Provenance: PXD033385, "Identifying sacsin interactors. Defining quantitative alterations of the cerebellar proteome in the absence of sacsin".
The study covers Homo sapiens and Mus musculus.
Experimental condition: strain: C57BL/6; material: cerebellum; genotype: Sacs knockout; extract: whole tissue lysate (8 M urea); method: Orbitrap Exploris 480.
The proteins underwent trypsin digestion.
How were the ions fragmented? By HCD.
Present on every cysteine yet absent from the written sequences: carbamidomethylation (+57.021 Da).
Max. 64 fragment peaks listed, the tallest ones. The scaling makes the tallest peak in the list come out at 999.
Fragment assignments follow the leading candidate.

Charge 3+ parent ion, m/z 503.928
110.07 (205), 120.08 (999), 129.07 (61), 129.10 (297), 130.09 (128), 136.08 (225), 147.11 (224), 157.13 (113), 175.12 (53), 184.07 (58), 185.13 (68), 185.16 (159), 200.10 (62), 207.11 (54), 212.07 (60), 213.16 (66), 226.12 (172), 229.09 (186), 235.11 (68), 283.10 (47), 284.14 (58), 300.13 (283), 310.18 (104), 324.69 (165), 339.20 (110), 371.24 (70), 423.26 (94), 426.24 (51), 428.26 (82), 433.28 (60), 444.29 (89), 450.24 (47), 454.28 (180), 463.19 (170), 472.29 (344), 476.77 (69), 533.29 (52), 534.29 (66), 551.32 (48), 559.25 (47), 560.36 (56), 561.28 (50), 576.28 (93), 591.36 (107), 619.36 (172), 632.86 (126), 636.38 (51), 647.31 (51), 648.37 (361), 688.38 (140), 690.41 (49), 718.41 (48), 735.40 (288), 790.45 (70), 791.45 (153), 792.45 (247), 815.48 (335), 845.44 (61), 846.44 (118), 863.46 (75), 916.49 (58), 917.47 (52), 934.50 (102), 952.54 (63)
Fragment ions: {"147.11": "y1", "310.18": "y2", "423.26": "y3", "551.32": "y4", "648.37": "y5", "324.69": "y5^2", "735.40": "y6", "863.46": "y7", "934.50": "y8", "229.09": "b2", "300.13": "b3", "463.19": "b4", "576.28": "b5", "647.31": "b6", "129.10": "y1-H2O", "130.09": "y1-NH3", "534.29": "y4-NH3", "845.44": "y7-H2O", "846.44": "y7-NH3", "916.49": "y8-H2O", "917.47": "y8-NH3", "212.07": "b2-NH3", "283.10": "b3-NH3", "559.25": "b5-NH3", "339.20": "int(PQL)", "426.24": "int(SPQL)", "136.08": "imm Y"}
Assignment: NNAYLAQSPQLYK 0.99
Formula: C68H104N18O21
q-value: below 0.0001
Stretches of unproven order: none